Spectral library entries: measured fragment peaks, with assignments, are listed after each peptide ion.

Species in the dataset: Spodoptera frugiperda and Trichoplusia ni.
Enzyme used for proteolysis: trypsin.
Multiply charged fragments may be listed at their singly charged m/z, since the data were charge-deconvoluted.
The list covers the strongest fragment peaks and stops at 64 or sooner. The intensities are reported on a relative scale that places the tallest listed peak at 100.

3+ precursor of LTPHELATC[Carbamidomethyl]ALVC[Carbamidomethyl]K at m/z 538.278
<peaks>
Mz 110.07 Int 100 imm H
Mz 116.02 Int 7
Mz 119.08 Int 10
Mz 120.08 Int 33
Mz 125.11 Int 9
Mz 129.10 Int 48 y1-18
Mz 130.09 Int 20 y1-17
Mz 133.04 Int 41 imm C(cam)
Mz 136.08 Int 36
Mz 142.12 Int 32
Mz 147.11 Int 33 y1
Mz 152.11 Int 17
Mz 157.13 Int 15
Mz 166.06 Int 20
Mz 169.13 Int 12
Mz 173.13 Int 9
Mz 174.05 Int 9
Mz 175.12 Int 35
Mz 185.13 Int 11
Mz 185.16 Int 7
Mz 187.14 Int 49 a2
Mz 201.12 Int 8
Mz 207.12 Int 10
Mz 215.14 Int 29 b2
Mz 223.16 Int 31
Mz 232.07 Int 10
Mz 235.12 Int 62
Mz 235.14 Int 8
Mz 244.17 Int 11
Mz 251.15 Int 29
Mz 253.09 Int 14
Mz 256.13 Int 13
Mz 260.11 Int 11
Mz 267.11 Int 17
Mz 288.20 Int 8
Mz 289.13 Int 12 y2-18
Mz 290.12 Int 9 y2-17
Mz 307.14 Int 100 y2
Mz 333.12 Int 7 internal-ATC[Carbamidomethyl]
Mz 345.16 Int 20 internal-C[Carbamidomethyl]AL
Mz 357.25 Int 7
Mz 364.16 Int 23 internal-PHE
Mz 380.19 Int 8 internal-HEL
Mz 406.21 Int 42 y3
Mz 477.25 Int 14 internal-PHEL
Mz 519.29 Int 35 y4
Mz 521.27 Int 14
Mz 548.28 Int 16 internal-PHELA
Mz 560.28 Int 8 b5-18
Mz 578.29 Int 8 b5
Mz 582.31 Int 9
Mz 590.33 Int 34 y5
Mz 631.32 Int 15
Mz 649.33 Int 10 internal-PHELAT
Mz 688.36 Int 9
Mz 711.35 Int 8
Mz 750.36 Int 23 y6
Mz 762.41 Int 8 b7
Mz 813.39 Int 7
Mz 824.43 Int 34
Mz 851.41 Int 9 y7
Mz 937.52 Int 17
Mz 1073.58 Int 7
Mz 1302.62 Int 8
</peaks>
ID confidence: firm, 98%

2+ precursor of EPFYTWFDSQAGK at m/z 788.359
<peaks>
Mz 110.07 Int 3
Mz 120.08 Int 100 imm F
Mz 129.10 Int 10 y1-18
Mz 130.09 Int 4 y1-17
Mz 136.08 Int 43 imm Y
Mz 147.11 Int 7 y1
Mz 159.09 Int 9 imm W
Mz 175.12 Int 3
Mz 181.10 Int 10
Mz 183.11 Int 5
Mz 185.16 Int 5
Mz 186.12 Int 4 y2-18
Mz 199.11 Int 9 a2
Mz 201.12 Int 4
Mz 204.13 Int 16 y2
Mz 209.09 Int 11 b2-18
Mz 212.10 Int 2
Mz 216.10 Int 4 internal-SQ
Mz 217.13 Int 7 internal-PF-28
Mz 227.10 Int 5 b2
Mz 237.12 Int 4 internal-YT-28
Mz 245.13 Int 6 internal-PF
Mz 247.11 Int 3 internal-YT-18
Mz 260.14 Int 4 internal-TW-28
Mz 265.12 Int 9 internal-YT
Mz 275.17 Int 17 y3
Mz 283.14 Int 26 internal-FY-28
Mz 288.13 Int 8 internal-TW
Mz 301.19 Int 8
Mz 311.14 Int 5 internal-FY
Mz 312.15 Int 11
Mz 328.17 Int 11
Mz 330.17 Int 8
Mz 331.12 Int 3 internal-DSQ
Mz 334.16 Int 3
Mz 356.16 Int 7 b3-18
Mz 381.18 Int 3
Mz 386.20 Int 6 y4-17
Mz 394.18 Int 11
Mz 402.16 Int 3 internal-DSQA
Mz 403.23 Int 4 y4
Mz 408.19 Int 3
Mz 412.18 Int 6
Mz 447.22 Int 4
Mz 449.18 Int 4 internal-WFD
Mz 480.25 Int 3
Mz 490.26 Int 17 y5
Mz 491.22 Int 7
Mz 519.22 Int 3 b4-18
Mz 536.24 Int 3
Mz 549.23 Int 5
Mz 568.32 Int 3
Mz 593.33 Int 3
Mz 602.26 Int 6
Mz 605.29 Int 15 y6
Mz 620.27 Int 6 b5-18
Mz 752.36 Int 25 y7
Mz 835.45 Int 6
Mz 938.44 Int 21 y8
Mz 1021.47 Int 3 y9-18
Mz 1039.48 Int 19 y9
Mz 1135.63 Int 8
Mz 1202.55 Int 6 y10
Mz 1349.62 Int 2 y11
</peaks>
ID confidence: firm, 99%

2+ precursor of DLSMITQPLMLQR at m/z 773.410
<peaks>
Mz 110.07 Int 3
Mz 120.08 Int 4
Mz 129.10 Int 4
Mz 130.09 Int 2
Mz 136.08 Int 6
Mz 143.08 Int 3
Mz 143.12 Int 8
Mz 147.11 Int 3
Mz 171.11 Int 7
Mz 175.12 Int 18 y1
Mz 183.11 Int 3
Mz 183.15 Int 7 internal-PL-28
Mz 185.09 Int 7
Mz 191.08 Int 8 internal-SM-28
Mz 197.13 Int 2 internal-IT-18
Mz 201.12 Int 36 a2
Mz 211.14 Int 9 internal-PL
Mz 215.14 Int 6 internal-IT
Mz 217.14 Int 8 internal-MI-28
Mz 219.08 Int 14 internal-SM
Mz 229.12 Int 29 b2
Mz 230.11 Int 6 internal-TQ
Mz 245.13 Int 4 internal-MI
Mz 254.15 Int 4
Mz 279.13 Int 4
Mz 286.15 Int 4 y2-17
Mz 288.16 Int 3 a3
Mz 298.14 Int 63 b3-18
Mz 303.18 Int 8 y2
Mz 314.15 Int 4 internal-LSM-18
Mz 316.15 Int 45 b3
Mz 329.19 Int 5
Mz 332.16 Int 4 internal-LSM
Mz 342.19 Int 7 internal-PLM
Mz 353.18 Int 4
Mz 355.20 Int 4
Mz 371.19 Int 3
Mz 381.18 Int 3
Mz 384.16 Int 4
Mz 399.23 Int 3 y3-17
Mz 401.18 Int 3
Mz 415.20 Int 3
Mz 416.26 Int 10 y3
Mz 429.18 Int 23 b4-18
Mz 447.19 Int 10 b4
Mz 547.30 Int 7 y4
Mz 560.27 Int 3 b5
Mz 660.39 Int 2 y5
Mz 680.36 Int 2
Mz 740.41 Int 9 y6-17
Mz 757.44 Int 100 y6
Mz 850.46 Int 8
Mz 867.49 Int 5
Mz 868.47 Int 9 y7-17
Mz 885.50 Int 23 y7
Mz 925.49 Int 2
Mz 942.52 Int 4
Mz 963.55 Int 5
Mz 969.52 Int 4 y8-17
Mz 986.54 Int 92 y8
Mz 1099.63 Int 34 y9
Mz 1173.69 Int 8
Mz 1230.67 Int 9 y10
Mz 1317.70 Int 10 y11
</peaks>
ID confidence: firm, 99%